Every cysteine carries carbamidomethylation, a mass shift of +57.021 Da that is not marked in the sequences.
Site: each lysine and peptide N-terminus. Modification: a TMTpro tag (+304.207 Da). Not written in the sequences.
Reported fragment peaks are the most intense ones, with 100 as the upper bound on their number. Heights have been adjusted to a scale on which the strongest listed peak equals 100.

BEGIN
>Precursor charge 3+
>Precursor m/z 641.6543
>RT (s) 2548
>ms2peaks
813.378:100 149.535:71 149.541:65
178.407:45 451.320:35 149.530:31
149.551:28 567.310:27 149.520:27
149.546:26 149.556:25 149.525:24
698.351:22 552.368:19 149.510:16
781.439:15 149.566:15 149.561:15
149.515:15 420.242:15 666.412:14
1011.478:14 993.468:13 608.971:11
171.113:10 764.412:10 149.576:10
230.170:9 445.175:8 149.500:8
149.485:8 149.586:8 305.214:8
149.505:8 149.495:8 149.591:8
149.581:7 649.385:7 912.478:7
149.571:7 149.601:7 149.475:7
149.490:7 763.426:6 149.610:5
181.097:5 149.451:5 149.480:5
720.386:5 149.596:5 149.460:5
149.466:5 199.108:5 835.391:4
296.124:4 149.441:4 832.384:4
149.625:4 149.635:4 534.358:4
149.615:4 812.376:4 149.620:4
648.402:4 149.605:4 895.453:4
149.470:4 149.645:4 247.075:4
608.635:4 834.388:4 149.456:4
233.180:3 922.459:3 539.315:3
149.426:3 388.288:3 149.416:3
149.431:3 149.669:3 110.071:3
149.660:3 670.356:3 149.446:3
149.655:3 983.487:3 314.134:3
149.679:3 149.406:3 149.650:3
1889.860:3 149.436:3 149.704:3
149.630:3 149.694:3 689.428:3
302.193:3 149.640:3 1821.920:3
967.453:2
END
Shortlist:
1. DFMDPTMDNTK (firm)
Chemical formula: C70[13C]14H133N15[15N]4O27S2; Calculated mass: 1921.9411 Da; Mass error: -0.0 ppm; Share of listed intensity explained: 33%; Source protein: TBC1 domain family member 20 (TBC1D20, Q96BZ9); Protein's organism: Homo sapiens; Observed mass: 1921.941 Da
Matched peaks:
296.124: DPT-H2O internal
305.214: whole tag
314.134: DPT internal
420.242: b1
445.175: MDPT internal
451.320: y1
534.358: y2-H2O
539.315: a2
552.368: y2
567.310: b2
648.402: y3-H2O
649.385: y3-NH3
666.412: y3
670.356: a3
698.351: b3
763.426: y4-H2O
764.412: y4-NH3
781.439: y4
813.378: b4
895.453: y5-NH3
912.478: y5
983.487: a6
993.468: b6-H2O
1011.478: b6

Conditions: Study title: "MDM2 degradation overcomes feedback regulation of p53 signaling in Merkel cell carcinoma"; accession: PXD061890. Species of origin: Homo sapiens. Enzyme: trypsin. Fragmentation: HCD; instrument: Orbitrap Fusion Lumos.